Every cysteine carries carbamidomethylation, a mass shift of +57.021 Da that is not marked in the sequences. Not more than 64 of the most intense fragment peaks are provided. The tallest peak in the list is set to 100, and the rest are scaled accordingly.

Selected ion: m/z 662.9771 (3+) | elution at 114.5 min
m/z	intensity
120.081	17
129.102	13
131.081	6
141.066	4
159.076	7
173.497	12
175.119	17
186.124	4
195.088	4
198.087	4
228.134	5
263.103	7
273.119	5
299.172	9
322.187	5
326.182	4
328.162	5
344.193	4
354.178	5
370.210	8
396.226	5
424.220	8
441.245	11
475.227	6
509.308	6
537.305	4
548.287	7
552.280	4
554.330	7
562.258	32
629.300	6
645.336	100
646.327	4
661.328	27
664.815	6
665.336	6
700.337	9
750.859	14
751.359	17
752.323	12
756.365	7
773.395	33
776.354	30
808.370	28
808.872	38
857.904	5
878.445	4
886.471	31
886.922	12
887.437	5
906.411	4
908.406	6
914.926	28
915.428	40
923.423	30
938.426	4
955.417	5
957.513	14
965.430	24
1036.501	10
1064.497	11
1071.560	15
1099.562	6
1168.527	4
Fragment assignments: nothing assigned
Ranking: unidentified

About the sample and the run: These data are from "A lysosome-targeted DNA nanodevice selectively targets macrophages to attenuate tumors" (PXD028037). Species sampled: Mus musculus. enzyme=trypsin. The measurements used Orbitrap Fusion Lumos as the mass spectrometer and HCD for fragmentation.